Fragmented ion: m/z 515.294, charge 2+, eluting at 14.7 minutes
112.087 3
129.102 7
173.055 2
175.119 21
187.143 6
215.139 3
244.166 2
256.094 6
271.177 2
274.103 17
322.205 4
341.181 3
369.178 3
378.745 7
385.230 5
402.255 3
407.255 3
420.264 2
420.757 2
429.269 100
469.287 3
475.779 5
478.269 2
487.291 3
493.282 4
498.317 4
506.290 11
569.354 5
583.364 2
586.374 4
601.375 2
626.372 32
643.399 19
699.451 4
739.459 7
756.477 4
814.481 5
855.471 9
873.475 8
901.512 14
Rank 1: GDTLGAIARR
Chance of being right: 99%
Alternatives: none found
Chemical formula: C42H76N16O14
Calculated monoisotopic mass: 1028.5727 Da
Bonds covered: 6 of 9
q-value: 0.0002
Organism: Akkermansia muciniphila
Precursor neutral mass: 1028.573 Da
Residues the ladder does not order: G1-D2, A6-I7, A8-R9
Marked peaks:
- immonium R-17, 112.087
- b(2), 173.055
- y(1), 175.119
- int. TL-28, 187.143
- int. TL, 215.139
- b(3)-18, 256.094
- b(3), 274.103
- y(6)^2, 322.205
- b(4)-18, 369.178
- y(7)^2, 378.745
- y(3)-17, 385.230
- y(3), 402.255
- y(8)-18^2, 420.264
- y(8)-17^2, 420.757
- y(8)^2, 429.269
- y(9)-17^2, 478.269
- y(4)-17, 498.317
- p-18^2, 506.290
- y(5)-17, 569.354
- y(5), 586.374
- y(6)-17, 626.372
- y(6), 643.399
- y(7)-17, 739.459
- y(7), 756.477
- b(9), 855.471

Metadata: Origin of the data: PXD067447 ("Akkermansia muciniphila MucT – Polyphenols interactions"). This sample is of Akkermansia muciniphila ATCC BAA-835 origin. Proteins were digested with trypsin. The peptide ions were fragmented by HCD; the mass spectrometer was Orbitrap Exploris 480.